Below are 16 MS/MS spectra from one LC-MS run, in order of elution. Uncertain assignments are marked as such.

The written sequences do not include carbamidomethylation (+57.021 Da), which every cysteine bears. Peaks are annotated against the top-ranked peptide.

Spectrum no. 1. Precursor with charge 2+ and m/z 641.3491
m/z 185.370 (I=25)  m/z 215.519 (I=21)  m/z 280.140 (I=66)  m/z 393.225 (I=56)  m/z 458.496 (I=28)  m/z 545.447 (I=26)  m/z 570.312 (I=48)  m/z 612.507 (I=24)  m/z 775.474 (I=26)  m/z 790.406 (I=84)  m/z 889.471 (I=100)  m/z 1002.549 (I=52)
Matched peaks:
y7	790.406
y8 +V	889.471
y9 +L	1002.549
y10++ +H	570.312
b3 +AAH	280.140
b4 +L	393.225
Likeliest peptide: AAHLVSDEGKVR
Reliability: 90%
Monoisotopic mass: 1280.6837 Da; From protein: Carbohydrate kinase PfkB domain-containing protein (CTHT_0054230, G0SBN7)

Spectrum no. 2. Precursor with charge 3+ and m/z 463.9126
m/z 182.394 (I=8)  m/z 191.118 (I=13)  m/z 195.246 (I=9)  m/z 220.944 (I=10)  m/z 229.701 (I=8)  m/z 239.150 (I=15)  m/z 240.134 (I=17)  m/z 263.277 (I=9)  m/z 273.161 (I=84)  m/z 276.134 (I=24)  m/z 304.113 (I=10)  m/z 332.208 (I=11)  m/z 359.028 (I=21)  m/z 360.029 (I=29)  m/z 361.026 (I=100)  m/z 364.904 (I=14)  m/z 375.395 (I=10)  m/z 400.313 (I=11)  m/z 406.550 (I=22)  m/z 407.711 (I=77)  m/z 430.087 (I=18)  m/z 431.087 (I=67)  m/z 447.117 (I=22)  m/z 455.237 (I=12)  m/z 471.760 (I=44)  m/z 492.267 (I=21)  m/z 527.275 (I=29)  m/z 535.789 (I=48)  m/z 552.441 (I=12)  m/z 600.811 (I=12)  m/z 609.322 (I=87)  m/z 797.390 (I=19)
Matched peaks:
y4++	273.161
y7++ +PGD	407.711
y8++ +K	471.760
y9++ +Q	535.789
y10++ +F	609.322
y10+++	406.550
y7-NH3	797.390
y9-NH3++	527.275
y10-NH3++	600.811
internal FQ	276.134
Likeliest peptide: TAFQKPGDDRVR
Reliability: 90%
Monoisotopic mass: 1388.7161 Da; From protein: SPX domain-containing protein (CTHT_0008280, G0S006)

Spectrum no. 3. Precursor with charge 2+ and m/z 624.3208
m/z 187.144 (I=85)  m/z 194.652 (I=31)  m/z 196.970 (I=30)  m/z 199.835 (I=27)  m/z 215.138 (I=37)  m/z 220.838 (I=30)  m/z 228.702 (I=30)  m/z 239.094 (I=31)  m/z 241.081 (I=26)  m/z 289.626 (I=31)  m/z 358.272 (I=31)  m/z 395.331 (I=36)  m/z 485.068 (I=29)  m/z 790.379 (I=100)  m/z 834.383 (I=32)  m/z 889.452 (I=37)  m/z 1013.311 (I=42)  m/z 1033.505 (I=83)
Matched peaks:
y9	790.379
y10 +V	889.452
y12 +GS	1033.505
b2 +TL	215.138
a2	187.144
Likeliest peptide: TLGSVGASQGAGSR
Reliability: 60%

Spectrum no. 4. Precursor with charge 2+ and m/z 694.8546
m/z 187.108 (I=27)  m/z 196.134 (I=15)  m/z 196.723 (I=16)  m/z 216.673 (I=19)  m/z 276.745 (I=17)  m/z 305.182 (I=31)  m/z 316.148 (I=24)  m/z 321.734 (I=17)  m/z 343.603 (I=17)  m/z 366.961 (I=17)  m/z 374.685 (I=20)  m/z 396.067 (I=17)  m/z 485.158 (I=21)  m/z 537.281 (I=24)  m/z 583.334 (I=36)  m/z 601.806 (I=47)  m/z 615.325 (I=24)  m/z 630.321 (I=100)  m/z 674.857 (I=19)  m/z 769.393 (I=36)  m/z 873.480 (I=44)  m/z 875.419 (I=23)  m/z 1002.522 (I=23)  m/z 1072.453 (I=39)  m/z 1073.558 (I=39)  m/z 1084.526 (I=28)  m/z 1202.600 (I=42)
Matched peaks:
y3 +GTK	305.182
y8	873.480
y9 +E	1002.522
y10 +A	1073.558
y10++	537.281
y11 +E	1202.600
y11++	601.806
b2 +SV	187.108
b3 +E	316.148
b10	1084.526
Likeliest peptide: SVEAEVTRPDGTK
Reliability: 90%
Monoisotopic mass: 1387.6943 Da; From protein: NADH:ubiquinone reductase (non-electrogenic) (CTHT_0027180, G0S6X2)

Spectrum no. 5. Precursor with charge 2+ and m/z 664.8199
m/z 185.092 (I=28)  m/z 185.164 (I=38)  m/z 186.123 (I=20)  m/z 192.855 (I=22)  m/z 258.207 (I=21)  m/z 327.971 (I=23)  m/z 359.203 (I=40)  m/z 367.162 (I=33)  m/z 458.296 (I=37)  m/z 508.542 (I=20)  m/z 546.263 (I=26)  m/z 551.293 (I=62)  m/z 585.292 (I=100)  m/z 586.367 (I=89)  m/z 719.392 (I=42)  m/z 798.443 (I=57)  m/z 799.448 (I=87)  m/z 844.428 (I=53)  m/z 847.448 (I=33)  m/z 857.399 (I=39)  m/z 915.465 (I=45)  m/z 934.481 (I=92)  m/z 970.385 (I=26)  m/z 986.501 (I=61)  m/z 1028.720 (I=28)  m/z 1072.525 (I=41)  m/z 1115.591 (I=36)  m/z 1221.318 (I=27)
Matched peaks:
y4	458.296
y7 +SSS	719.392
y8 +Q	847.448
y9 +S	934.481
Likeliest peptide: SSGYSQSSSPITK
Reliability: 90%
Monoisotopic mass: 1327.6256 Da; From protein: ubiquitinyl hydrolase 1 (CTHT_0063590, G0SEF8)

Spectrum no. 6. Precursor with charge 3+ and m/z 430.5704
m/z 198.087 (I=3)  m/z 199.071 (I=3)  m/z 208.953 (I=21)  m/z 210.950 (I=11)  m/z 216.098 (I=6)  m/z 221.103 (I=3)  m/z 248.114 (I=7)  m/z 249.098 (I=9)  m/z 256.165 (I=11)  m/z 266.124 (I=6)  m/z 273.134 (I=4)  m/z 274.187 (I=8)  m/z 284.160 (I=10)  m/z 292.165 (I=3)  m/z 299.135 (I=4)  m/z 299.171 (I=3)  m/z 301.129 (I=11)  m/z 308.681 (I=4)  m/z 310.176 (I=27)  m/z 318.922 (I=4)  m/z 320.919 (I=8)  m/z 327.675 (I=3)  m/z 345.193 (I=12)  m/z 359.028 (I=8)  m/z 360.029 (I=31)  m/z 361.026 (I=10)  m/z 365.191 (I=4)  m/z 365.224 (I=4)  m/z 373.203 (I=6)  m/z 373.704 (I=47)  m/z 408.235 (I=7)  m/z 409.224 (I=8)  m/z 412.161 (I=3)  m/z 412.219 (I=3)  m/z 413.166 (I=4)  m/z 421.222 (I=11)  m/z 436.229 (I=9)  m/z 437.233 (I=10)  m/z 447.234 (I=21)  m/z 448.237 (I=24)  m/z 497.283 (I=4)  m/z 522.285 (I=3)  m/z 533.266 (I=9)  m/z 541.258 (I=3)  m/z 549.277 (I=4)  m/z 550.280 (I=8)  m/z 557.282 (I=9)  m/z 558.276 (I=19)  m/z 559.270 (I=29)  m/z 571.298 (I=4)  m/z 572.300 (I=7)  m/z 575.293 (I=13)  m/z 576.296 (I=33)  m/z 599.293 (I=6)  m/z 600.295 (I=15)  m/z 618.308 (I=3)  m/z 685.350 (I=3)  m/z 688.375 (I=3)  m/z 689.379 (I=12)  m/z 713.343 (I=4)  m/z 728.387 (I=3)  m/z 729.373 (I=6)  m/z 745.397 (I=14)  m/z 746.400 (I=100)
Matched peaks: none
Likeliest peptide: no reliable match

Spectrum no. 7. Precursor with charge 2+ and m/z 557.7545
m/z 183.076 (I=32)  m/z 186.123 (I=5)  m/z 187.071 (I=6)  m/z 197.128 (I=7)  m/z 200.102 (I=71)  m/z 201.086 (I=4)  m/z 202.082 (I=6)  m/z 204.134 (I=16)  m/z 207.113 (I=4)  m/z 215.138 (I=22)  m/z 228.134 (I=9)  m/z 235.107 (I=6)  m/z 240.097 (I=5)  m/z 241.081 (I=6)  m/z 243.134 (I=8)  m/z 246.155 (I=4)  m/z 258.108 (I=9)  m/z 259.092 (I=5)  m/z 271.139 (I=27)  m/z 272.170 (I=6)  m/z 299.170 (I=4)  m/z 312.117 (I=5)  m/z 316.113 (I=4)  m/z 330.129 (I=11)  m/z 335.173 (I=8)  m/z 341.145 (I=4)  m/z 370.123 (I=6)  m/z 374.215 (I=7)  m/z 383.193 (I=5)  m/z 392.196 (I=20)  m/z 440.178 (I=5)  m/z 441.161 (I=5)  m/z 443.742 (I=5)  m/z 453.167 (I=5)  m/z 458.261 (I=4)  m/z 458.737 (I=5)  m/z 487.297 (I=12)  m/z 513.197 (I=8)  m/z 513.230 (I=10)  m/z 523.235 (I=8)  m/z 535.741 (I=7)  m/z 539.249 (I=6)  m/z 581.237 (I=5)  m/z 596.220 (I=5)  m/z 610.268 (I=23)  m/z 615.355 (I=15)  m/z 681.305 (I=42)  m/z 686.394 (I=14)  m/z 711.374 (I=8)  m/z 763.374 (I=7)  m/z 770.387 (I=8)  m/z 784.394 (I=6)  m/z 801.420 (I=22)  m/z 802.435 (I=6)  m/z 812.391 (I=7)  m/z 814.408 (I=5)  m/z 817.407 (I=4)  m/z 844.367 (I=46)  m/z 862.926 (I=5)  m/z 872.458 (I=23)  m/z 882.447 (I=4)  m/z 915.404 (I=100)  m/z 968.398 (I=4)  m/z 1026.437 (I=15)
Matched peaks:
y2 +GK	204.134
y3 +M	335.173
y4 +G	392.196
y5 +M	523.235
y6 +S	610.268
y7 +A	681.305
y8 +Y	844.367
y9 +A	915.404
b2 +AQ	200.102
b3 +A	271.139
b10	968.398
y2-H2O	186.123
y10-NH3	1026.437
y10-H2O++	513.230
b2-NH3	183.076
internal AY-CO	207.113
internal AY	235.107
Likeliest peptide: AQAYASMGMGK
Reliability: 99%
Monoisotopic mass: 1113.4947 Da; From protein: DnaJ homologue subfamily C member 28 conserved domain-containing protein (CTHT_0001110, G0RYZ4)

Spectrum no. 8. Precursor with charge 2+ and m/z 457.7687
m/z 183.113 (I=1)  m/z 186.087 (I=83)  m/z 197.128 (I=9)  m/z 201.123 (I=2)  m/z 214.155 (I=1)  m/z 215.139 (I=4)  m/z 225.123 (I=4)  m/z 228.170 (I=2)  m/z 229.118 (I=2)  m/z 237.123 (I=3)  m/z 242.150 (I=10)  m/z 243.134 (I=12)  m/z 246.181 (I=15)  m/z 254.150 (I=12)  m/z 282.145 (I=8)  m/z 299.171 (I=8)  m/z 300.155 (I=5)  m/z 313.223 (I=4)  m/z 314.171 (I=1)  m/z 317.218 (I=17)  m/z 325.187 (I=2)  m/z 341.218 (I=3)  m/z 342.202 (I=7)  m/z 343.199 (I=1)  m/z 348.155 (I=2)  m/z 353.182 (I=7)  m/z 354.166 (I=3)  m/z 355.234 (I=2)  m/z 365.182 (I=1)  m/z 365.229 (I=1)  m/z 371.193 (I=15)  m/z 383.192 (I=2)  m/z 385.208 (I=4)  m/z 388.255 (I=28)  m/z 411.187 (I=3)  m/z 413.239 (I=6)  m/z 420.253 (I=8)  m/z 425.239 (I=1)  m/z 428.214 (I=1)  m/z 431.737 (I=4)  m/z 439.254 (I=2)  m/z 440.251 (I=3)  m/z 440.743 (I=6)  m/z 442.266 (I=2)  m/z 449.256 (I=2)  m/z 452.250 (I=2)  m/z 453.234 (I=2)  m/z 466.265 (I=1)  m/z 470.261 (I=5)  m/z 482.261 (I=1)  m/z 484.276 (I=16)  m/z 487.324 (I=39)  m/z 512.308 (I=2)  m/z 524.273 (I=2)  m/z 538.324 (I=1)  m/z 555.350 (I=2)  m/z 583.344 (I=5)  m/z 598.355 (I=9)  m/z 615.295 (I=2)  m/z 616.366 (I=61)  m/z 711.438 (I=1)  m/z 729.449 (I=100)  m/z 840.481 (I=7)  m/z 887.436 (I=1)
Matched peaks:
y2 +VK	246.181
y3 +A	317.218
y4 +A	388.255
y5 +V	487.324
y6 +E	616.366
y7 +L	729.449
y7++	365.229
b2 +GQ	186.087
b3 +L	299.171
b4 +E	428.214
y2-H2O	228.170
y6-H2O	598.355
y7-H2O	711.438
y8-NH3	840.481
y8-H2O++	420.253
b3-NH3	282.145
b4-NH3	411.187
p-NH3++	449.256
internal EV-CO	201.123
internal QL-CO	214.155
internal LE-CO	215.139
internal LE-H2O	225.123
internal EV	229.118
internal QL	242.150
internal LE	243.134
internal EVA	300.155
internal VAAV	341.218
internal LEV	342.202
internal QLE-H2O	353.182
internal QLE	371.193
internal LEVA	413.239
internal QLEV	470.261
Likeliest peptide: GQLEVAAVK
Reliability: 99%
Monoisotopic mass: 913.5233 Da; From protein: Mitochondrial heat shock protein 60-like protein (CTHT_0006080, G0RYB3)

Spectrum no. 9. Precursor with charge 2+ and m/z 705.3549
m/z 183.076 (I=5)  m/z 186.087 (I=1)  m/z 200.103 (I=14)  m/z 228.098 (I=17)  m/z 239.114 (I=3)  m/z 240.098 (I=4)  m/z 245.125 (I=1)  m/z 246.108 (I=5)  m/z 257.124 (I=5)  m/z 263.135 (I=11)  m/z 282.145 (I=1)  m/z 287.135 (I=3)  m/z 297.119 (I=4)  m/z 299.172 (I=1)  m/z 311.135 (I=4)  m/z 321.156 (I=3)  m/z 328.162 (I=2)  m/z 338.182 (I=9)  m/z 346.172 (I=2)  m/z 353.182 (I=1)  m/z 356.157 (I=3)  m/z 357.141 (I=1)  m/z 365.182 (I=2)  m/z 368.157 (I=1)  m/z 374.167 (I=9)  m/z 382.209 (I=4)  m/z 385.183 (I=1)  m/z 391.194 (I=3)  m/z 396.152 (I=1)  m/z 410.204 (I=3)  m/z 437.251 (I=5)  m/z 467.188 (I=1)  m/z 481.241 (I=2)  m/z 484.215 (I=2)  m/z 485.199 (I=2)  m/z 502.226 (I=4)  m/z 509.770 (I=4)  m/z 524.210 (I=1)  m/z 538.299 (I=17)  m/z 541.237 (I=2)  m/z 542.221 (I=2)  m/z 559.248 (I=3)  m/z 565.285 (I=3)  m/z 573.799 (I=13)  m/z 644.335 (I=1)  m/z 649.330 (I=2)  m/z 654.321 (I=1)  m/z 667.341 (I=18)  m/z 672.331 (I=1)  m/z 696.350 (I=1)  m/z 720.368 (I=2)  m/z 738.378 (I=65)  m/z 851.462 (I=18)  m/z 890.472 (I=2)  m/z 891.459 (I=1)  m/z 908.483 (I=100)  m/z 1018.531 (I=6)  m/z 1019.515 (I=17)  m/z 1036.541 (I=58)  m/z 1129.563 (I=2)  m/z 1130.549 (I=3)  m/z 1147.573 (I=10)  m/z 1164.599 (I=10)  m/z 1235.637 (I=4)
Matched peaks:
y2 +YR	338.182
y3 +V	437.251
y4 +T	538.299
y5 +E	667.341
y6 +A	738.378
y7 +I	851.462
y8 +G	908.483
y9 +Q	1036.541
y10 +Q	1164.599
y11 +A	1235.637
b3 +SSA	246.108
b4 +Q	374.167
b5 +Q	502.226
b6 +G	559.248
b7 +I	672.331
y2-NH3	321.156
y5-H2O	649.330
y6-H2O	720.368
y8-H2O	890.472
y8-NH3	891.459
y9-H2O	1018.531
y9-NH3	1019.515
y9-H2O++	509.770
y10-NH3	1147.573
y10-H2O++	573.799
b3-H2O	228.098
b4-H2O	356.157
b4-NH3	357.141
b5-H2O	484.215
b5-NH3	485.199
b6-H2O	541.237
b6-NH3	542.221
b7-H2O	654.321
a4	346.172
a7	644.335
p-H2O++	696.350
internal QG	186.087
internal AQ	200.103
internal QQ	257.124
internal SAQ	287.135
internal QGI	299.172
internal AQQ	328.162
internal AQQG	385.183
Likeliest peptide: SSAQQGIAETVYR
Reliability: 99%
Monoisotopic mass: 1408.6947 Da; From protein: Putative mitochondrial fusion protein (CTHT_0025000, G0S5P5)

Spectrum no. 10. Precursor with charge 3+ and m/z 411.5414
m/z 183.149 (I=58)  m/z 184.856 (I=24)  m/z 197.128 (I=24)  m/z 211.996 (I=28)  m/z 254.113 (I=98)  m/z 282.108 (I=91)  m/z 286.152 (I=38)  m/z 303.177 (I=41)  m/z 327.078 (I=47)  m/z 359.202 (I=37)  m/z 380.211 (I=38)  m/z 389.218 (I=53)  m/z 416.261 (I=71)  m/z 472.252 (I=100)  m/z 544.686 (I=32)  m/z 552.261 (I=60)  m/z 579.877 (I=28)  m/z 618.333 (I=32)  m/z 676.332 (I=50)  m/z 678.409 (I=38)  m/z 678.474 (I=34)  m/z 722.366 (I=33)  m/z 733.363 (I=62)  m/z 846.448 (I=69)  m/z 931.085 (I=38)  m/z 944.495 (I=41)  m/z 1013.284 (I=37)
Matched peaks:
y4	618.333
y5 +D	733.363
y6 +L	846.448
y7++ +P	472.252
Likeliest peptide: ASMPLDEWKR
Reliability: 90%
Monoisotopic mass: 1231.6019 Da; From protein: Elongation factor 1-gamma-like protein (CTHT_0067860, G0SGX0)

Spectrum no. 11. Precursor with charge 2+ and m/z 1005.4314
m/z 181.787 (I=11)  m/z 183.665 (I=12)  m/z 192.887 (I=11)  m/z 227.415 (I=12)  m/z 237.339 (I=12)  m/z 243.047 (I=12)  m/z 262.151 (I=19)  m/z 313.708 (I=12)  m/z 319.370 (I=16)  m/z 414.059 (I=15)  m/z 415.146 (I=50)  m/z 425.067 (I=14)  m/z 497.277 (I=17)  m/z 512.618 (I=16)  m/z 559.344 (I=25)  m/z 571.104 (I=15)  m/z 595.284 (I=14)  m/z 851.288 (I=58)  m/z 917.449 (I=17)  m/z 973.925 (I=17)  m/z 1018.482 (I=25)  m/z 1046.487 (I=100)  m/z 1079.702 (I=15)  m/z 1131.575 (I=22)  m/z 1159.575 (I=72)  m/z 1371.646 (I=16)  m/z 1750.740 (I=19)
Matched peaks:
y8	851.288
b8	917.449
b9 +E	1046.487
b10 +L	1159.575
b12 +PD	1371.646
a10	1131.575
internal PDSD	415.146
Likeliest peptide: AVQEGRFEELPDSDSESD
Reliability: 60%

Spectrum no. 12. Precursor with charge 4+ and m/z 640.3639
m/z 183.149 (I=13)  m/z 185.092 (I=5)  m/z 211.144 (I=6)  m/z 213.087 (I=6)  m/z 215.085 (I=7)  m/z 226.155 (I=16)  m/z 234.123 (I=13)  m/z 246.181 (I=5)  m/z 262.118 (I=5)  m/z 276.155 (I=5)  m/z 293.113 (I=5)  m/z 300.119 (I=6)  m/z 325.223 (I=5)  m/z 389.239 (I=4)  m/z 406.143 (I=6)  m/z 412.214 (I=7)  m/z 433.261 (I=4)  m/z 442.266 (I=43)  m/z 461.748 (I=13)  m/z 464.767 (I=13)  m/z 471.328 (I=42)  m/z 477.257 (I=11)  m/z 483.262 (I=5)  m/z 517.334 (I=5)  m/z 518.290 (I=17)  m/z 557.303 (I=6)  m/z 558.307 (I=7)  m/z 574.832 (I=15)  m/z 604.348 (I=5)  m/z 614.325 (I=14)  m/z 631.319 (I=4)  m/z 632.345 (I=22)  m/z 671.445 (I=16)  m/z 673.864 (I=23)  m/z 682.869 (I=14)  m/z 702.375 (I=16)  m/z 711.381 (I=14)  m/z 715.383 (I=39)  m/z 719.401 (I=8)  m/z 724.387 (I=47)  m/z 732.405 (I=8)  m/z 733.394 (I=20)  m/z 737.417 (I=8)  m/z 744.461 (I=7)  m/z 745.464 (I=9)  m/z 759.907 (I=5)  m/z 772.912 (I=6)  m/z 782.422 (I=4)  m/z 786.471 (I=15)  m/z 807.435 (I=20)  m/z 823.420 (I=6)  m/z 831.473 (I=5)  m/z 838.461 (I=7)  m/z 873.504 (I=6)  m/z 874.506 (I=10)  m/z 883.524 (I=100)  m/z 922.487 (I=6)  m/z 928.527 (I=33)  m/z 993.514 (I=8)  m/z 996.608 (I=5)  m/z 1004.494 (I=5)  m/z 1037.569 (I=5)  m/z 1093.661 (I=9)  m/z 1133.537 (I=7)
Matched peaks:
y2 +VK	246.181
y4 +PK	471.328
y6 +SI	671.445
y7 +D	786.471
y8 +P	883.524
y8++	442.266
y9 +L	996.608
y10 +P	1093.661
b2 +KP	226.155
b5 +AFN	558.307
b7 +QH	823.420
b7++	412.214
b8 +V	922.487
b8++	461.748
b9++ +L	518.290
b10++ +L	574.832
b11++ +D	632.345
b12++ +T	682.869
b13++ +T	733.394
b15++ +PL	838.461
y8-H2O++	433.261
y17-NH3++	928.527
b12-H2O++	673.864
b13-H2O++	724.387
b14-H2O++	772.912
internal PL-CO	183.149
internal PD-CO	185.092
internal PL	211.144
internal PD	213.087
internal FN-CO	234.123
internal FN	262.118
internal PDS	300.119
internal PKV	325.223
Likeliest peptide: KPAFNQHVLLDTTPLPDSIPKVK
Reliability: 99%
Monoisotopic mass: 2557.4268 Da; From protein: NADH-ubiquinone oxidoreductase (CTHT_0010950, G0S0R3)

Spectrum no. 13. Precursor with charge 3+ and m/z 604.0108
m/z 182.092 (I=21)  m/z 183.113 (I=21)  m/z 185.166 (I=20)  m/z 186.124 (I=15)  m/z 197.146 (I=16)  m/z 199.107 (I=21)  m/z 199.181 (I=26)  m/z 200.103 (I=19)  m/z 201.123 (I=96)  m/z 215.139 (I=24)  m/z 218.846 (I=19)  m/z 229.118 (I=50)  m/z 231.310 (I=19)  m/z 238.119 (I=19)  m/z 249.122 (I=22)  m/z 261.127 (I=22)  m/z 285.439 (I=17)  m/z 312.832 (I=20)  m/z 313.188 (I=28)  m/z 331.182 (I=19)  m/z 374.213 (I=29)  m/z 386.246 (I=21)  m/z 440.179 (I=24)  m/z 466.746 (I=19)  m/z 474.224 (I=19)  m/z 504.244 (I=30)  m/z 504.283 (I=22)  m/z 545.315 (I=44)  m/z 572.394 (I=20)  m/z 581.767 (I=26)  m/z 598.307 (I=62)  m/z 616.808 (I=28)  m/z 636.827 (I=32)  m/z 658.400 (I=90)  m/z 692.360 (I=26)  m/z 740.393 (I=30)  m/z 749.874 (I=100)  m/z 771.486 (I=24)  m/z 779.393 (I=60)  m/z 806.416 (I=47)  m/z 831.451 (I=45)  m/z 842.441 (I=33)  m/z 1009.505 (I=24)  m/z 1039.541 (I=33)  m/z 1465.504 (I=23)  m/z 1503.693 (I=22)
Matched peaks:
y4	545.315
y5 +L	658.400
y6 +I	771.486
y6++	386.246
b8	740.393
b11 +LDA	1039.541
Likeliest peptide: (-17.03)-QTGKTAVALDAILNQKR
Reliability: 90%
Monoisotopic mass: 1809.0108 Da; From protein: ATP synthase subunit alpha (CTHT_0073120, G0SHR7)

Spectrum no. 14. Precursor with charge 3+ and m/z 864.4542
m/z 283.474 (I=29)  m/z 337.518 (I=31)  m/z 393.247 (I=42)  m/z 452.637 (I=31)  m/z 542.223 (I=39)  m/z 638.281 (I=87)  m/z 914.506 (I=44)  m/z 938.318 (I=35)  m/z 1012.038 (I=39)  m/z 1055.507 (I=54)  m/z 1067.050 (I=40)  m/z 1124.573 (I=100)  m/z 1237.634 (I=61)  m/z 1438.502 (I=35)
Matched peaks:
y3 +VFK	393.247
y10	1124.573
y11 +L	1237.634
b10	1055.507
Likeliest peptide: GIRVDEQAGEVTVLGAQNDFVVFK
Reliability: 60%

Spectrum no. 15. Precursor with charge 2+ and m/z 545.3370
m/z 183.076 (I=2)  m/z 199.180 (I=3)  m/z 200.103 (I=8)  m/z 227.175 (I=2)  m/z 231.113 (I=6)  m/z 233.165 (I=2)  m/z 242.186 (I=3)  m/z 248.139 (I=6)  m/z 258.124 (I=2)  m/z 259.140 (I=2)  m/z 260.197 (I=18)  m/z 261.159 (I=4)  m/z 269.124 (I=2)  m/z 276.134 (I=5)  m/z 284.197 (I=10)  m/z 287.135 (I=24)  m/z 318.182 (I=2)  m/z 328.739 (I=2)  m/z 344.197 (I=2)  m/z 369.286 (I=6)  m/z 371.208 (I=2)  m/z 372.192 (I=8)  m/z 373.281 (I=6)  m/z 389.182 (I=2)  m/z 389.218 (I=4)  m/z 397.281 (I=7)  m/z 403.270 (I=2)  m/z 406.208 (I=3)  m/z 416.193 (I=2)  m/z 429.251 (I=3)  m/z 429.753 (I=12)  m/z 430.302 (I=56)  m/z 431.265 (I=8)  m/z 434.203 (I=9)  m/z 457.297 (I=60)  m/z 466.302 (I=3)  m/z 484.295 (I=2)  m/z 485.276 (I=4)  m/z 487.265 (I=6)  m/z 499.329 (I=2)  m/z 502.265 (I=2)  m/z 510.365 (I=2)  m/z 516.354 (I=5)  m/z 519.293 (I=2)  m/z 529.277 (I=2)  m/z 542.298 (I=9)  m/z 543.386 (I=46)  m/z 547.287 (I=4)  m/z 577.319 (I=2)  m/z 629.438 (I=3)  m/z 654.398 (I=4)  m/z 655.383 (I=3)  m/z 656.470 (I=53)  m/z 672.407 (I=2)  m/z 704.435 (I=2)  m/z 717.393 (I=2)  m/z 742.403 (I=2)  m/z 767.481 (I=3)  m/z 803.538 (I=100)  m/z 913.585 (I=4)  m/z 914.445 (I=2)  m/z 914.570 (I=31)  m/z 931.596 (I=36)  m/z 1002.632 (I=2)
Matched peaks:
y2 +LK	260.197
y3 +L	373.281
y4 +G	430.302
y5 +I	543.386
y6 +L	656.470
y6++	328.739
y7 +F	803.538
y8 +Q	931.596
y8++	466.302
y9 +A	1002.632
b3 +SAQ	287.135
b4 +F	434.203
b5 +L	547.287
b7 +IG	717.393
y2-H2O	242.186
y8-NH3	914.570
b3-H2O	269.124
b4-H2O	416.193
b5-H2O	529.277
a3	259.140
a4	406.208
a5	519.293
internal LI-CO	199.180
internal AQ	200.103
internal LI	227.175
internal FL-CO	233.165
internal QF-CO	248.139
internal FL	261.159
internal QF	276.134
internal LIG	284.197
internal QFL	389.218
internal LIGL	397.281
internal FLIG	431.265
Likeliest peptide: SAQFLIGLLK
Reliability: 99%
Monoisotopic mass: 1088.6594 Da; From protein: Large ribosomal subunit protein uL22 (CTHT_0067970, G0SGY1)

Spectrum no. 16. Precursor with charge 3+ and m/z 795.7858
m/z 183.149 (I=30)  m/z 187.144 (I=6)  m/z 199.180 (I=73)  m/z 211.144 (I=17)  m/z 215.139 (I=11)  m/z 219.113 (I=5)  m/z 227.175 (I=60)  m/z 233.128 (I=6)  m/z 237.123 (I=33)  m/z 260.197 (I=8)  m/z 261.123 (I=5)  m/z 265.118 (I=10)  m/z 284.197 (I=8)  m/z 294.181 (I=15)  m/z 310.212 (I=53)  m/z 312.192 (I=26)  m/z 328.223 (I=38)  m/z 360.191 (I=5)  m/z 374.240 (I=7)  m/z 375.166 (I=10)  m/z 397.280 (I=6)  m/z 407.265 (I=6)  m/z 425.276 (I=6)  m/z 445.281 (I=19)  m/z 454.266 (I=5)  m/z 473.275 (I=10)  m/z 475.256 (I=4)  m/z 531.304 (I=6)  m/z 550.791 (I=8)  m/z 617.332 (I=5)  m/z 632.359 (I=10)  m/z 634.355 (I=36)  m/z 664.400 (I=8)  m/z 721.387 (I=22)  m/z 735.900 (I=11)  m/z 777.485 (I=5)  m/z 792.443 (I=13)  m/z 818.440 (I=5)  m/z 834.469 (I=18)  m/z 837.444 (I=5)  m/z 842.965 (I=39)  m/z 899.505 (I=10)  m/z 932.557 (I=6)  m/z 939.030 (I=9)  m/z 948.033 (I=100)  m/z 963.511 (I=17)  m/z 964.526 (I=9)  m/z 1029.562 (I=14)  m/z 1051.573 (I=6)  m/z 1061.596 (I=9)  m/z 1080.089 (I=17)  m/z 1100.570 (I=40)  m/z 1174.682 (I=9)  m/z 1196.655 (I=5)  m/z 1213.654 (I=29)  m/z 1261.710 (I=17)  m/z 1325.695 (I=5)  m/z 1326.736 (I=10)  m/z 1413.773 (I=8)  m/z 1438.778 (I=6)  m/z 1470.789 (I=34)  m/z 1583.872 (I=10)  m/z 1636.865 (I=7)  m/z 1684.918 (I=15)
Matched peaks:
y2 +IK	260.197
y3 +N	374.240
y5 +PY	634.355
y6 +S	721.387
y7 +L	834.469
y8 +E	963.511
y9 +H	1100.570
y9++	550.791
y10 +L	1213.654
y11 +I	1326.736
y12 +S	1413.773
y13 +G	1470.789
y13++	735.900
y14 +I	1583.872
y14++	792.443
y15 +T	1684.918
y15++	842.965
y16++ +I	899.505
y17++ +P	948.033
y18++ +Y	1029.562
y19++ +T	1080.089
b2 +IL	227.175
b3 +T	328.223
y5-NH3	617.332
y17-H2O++	939.030
b3-H2O	310.212
b4-H2O	473.275
a2	199.180
internal PI-CO	183.149
internal LT-CO	187.144
internal PI	211.144
internal LT	215.139
internal YP-CO	233.128
internal TY-CO	237.123
internal YP	261.123
internal TY	265.118
internal PIT-H2O	294.181
internal PIT	312.192
internal PYN	375.166
internal PITI	425.276
internal LTYP	475.256
Likeliest peptide: ILTYPITIGSILHELSPYNIK
Reliability: 99%
Monoisotopic mass: 2384.3355 Da; From protein: Uncharacterized protein (CTHT_0024080, G0S549)

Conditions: Species sampled: Thermochaetoides thermophila. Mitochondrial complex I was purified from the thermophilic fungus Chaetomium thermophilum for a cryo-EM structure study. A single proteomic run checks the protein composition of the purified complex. Experimental condition: material: purified mitochondrial complex I. The peptides result from digestion with trypsin. Recorded with HCD fragmentation (instrument: Orbitrap Fusion Lumos).